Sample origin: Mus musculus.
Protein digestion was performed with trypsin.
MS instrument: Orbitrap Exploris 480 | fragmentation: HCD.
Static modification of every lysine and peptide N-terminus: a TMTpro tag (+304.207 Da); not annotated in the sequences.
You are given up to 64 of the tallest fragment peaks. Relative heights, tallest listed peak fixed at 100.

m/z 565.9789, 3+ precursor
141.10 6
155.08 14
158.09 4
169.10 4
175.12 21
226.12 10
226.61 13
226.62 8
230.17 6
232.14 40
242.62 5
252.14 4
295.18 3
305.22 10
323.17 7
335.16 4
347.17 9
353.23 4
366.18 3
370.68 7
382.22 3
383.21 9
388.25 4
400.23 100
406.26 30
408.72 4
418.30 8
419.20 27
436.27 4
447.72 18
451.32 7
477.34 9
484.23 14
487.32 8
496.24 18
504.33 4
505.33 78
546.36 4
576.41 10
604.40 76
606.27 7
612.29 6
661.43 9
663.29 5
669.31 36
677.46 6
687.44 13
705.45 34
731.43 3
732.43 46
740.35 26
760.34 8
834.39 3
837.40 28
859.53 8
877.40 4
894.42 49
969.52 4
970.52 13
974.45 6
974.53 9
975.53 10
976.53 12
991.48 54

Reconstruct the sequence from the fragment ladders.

A precursor at m/z 565.9789 with charge 3+ means a neutral mass of 1694.915 Da.

From the C-terminus, the y series, with water plus one proton (19.018) as its origin:
y1 175.12: +156.10 = R
y2 232.14: +57.02 = G
y3 347.17: +115.03 = D
y4 484.23: +137.06 = H
y5 612.29: +128.06 = Q
y6 669.31: +57.02 = G
y7 740.35: +71.04 = A
y8 837.40: +97.05 = P
y9 894.42: +57.02 = G
y10 991.48: +97.06 = P
Final y -> MH+: 704.44 = residues not identified by this step

b ions: N-terminus first, starting mass one proton (1.007):
b1 406.26: +405.25 = T with the terminal +304.21
b2 505.33: +99.07 = V
b3 604.40: +99.07 = V
b4 705.45: +101.05 = T
b6 859.53: +154.08 = maybe G + P; order not shown

For the matched peptide, TVVTPGPAGQHDGR, the calculated mass is 1694.902 Da.

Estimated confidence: secure
Peak assignments: {"141.10": "int(PA-CO)", "155.08": "int(PG)", "158.09": "y1-NH3", "169.10": "int(PA)", "175.12": "y1", "226.12": "int(GPA)", "232.14": "y2", "242.62": "y4²⁺", "252.14": "int(PGP)", "305.22": "intact tag", "323.17": "int(PGPA)", "335.16": "y6²⁺", "347.17": "y3", "370.68": "y7²⁺", "406.26": "b1", "419.20": "y8²⁺", "447.72": "y9²⁺", "477.34": "a2", "484.23": "y4", "487.32": "b2-H2O", "496.24": "y10²⁺", "505.33": "b2", "576.41": "a3", "604.40": "b3", "606.27": "int(PAGQHD)", "612.29": "y5", "669.31": "y6", "677.46": "a4", "687.44": "b4-H2O", "705.45": "b4", "740.35": "y7", "837.40": "y8", "859.53": "b6", "877.40": "y9-NH3", "894.42": "y9", "974.45": "y10-NH3", "991.48": "y10"}